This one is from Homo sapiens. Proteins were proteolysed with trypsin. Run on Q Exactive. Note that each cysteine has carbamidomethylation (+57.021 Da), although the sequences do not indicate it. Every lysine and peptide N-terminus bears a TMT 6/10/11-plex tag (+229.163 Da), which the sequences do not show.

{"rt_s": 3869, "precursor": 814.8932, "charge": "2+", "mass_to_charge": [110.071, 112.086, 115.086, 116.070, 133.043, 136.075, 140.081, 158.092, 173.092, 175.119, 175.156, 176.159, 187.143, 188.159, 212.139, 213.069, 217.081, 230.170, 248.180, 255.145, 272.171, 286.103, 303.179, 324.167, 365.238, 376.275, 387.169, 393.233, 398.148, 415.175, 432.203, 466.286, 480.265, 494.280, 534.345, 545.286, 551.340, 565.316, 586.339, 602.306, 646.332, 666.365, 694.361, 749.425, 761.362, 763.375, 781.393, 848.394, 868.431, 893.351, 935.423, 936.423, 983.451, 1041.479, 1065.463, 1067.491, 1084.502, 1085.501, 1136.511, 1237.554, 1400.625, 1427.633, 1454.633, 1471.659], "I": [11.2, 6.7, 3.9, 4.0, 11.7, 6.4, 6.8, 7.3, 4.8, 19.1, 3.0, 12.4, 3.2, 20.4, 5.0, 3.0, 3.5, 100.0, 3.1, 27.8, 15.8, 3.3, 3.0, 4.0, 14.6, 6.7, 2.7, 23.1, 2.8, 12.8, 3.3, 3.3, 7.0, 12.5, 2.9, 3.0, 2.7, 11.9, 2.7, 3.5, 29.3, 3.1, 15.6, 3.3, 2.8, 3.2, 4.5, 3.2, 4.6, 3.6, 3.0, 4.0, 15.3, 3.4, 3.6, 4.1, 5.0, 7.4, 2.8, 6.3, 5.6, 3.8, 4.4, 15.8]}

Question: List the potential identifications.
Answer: YTAESSDTLCPR - 99%

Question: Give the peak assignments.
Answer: 175.119 [y1], 272.171 [y2], 432.203 [y3], 545.286 [y4], 646.332 [y5], 761.362 [y6], 848.394 [y7], 935.423 [y8], 393.233 [b1], 494.280 [b2], 565.316 [b3], 694.361 [b4], 781.393 [b5], 868.431 [b6], 983.451 [b7], 1084.502 [b8], 158.092 [y1-17], 255.145 [y2-17], 415.175 [y3-17], 763.375 [b5-18], 365.238 [a1], 466.286 [a2], 666.365 [a4], 173.092 [int. TA], 217.081 [int. ES], 112.086 [immonium R-17], 133.043 [immonium C(cam)], 136.075 [immonium Y], 230.170 [intact tag]

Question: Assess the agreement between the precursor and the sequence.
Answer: We calculate m/z 814.8930, so the error is +0.2 ppm.

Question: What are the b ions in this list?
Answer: b1, b2, b3, b4, b5, b6, b7 and b8.

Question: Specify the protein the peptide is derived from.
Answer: Isoleucine--tRNA ligase, mitochondrial (IARS2, Q9NSE4), residues 993 to 1004.

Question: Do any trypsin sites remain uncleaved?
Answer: No missed cleavages.